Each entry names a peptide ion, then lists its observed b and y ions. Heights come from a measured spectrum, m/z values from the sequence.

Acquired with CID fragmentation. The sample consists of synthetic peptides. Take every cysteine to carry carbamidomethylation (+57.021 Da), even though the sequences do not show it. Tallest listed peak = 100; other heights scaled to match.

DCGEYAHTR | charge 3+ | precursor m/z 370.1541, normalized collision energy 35
276.167 13 y2
324.167 8 y5^2
388.688 4 y6^2
413.226 1 y3
417.148 100 b7^2
484.263 1 y4
497.214 3 y8^2
647.326 1 y5

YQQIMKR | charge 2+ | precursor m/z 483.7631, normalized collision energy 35
175.119 13 y1
292.129 31 b2
303.214 9 y2
338.202 3 y5^2
396.707 1 b6^2
402.231 8 y6^2
420.188 15 b3
434.254 23 y3
533.272 6 b4
547.338 29 y4
664.312 4 b5
675.397 100 y5
792.407 4 b6
803.456 3 y6

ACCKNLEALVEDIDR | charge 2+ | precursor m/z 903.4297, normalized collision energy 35
290.146 4 y2
392.106 12 b3
403.230 35 y3
474.207 2 b8^2
518.257 30 y4
520.201 8 b4
530.749 2 b9^2
580.284 1 b10^2
586.812 2 y10^2
634.244 21 b5
647.299 52 y5
702.318 5 b12^2
707.880 11 y12^2
746.368 69 y6
747.328 47 b6
758.860 2 b13^2
787.896 45 y13^2
816.374 2 b14^2
859.452 78 y7
867.911 13 y14^2
876.370 34 b7
930.489 98 y8
947.407 12 b8
1059.532 86 y9
1060.491 58 b9
1159.560 29 b10
1172.616 78 y10
1286.659 100 y11
1288.602 17 b11
1403.629 22 b12
1414.754 19 y12
1516.713 5 b13
1574.784 10 y13
1631.740 24 b14

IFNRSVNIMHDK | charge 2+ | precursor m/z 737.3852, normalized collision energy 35
262.140 8 y2
399.199 16 y3
416.227 1 b7^2
472.237 2 y8^2
530.239 20 y4
531.304 8 b4
550.287 2 y9^2
606.819 21 b10^2
618.336 3 b5
643.323 6 y5
664.332 100 b11^2
680.843 3 y11^2
717.404 11 b6
757.366 5 y6
831.447 15 b7
856.435 2 y7
943.467 7 y8
944.531 42 b8
1075.572 76 b9
1212.631 16 b10
1213.611 11 y10
1327.658 4 b11

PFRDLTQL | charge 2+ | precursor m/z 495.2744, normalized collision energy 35
245.128 7 b2
260.160 9 y2
315.174 4 b5^2
361.208 7 y3
365.698 12 b6^2
373.214 5 y6^2
401.230 9 b3
429.727 100 b7^2
474.292 5 y4
516.257 13 b4
629.341 34 b5
730.388 42 b6
745.420 19 y6
858.447 25 b7
892.489 5 y7

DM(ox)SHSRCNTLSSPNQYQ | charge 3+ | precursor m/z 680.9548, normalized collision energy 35
244.084 2 b4^2
310.140 8 y2
438.198 1 y3
552.241 1 y4
553.211 2 b9^2
574.193 2 b5
609.753 9 b10^2
649.294 8 y5
653.269 17 b11^2
696.785 5 b12^2
736.326 5 y6
777.852 1 y13^2
802.333 9 b14^2
823.358 3 y7
866.362 64 b15^2
889.897 2 y15^2
890.324 2 b7
947.894 100 b16^2

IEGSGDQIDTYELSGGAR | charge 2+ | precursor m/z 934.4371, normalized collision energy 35
303.178 1 y3
360.199 11 y4
447.231 27 y5
559.236 7 b6
560.315 25 y6
655.323 2 y12^2
687.294 7 b7
689.358 36 y7
741.347 2 y14^2
784.863 4 y15^2
800.378 15 b8
813.374 52 y16^2
852.421 28 y8
877.895 10 y17^2
915.405 13 b9
953.469 35 y9
1016.453 4 b10
1068.496 100 y10
1179.516 10 b11
1181.580 40 y11
1308.559 8 b12
1309.638 24 y12
1421.643 7 b13
1424.665 5 y13
1481.687 9 y14
1508.675 3 b14
1568.719 2 y15
1625.740 5 y16
1693.755 2 b17

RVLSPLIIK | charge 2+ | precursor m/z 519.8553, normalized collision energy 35
147.113 2 y1
243.686 2 y4^2
260.197 28 y2
277.176 4 b5^2
333.719 2 b6^2
369.261 2 b3
373.281 5 y3
390.261 5 b7^2
446.803 2 b8^2
456.293 6 b4
583.418 3 y5
666.430 52 b6
670.450 1 y6
779.514 100 b7
783.534 2 y7
882.602 4 y8
892.598 43 b8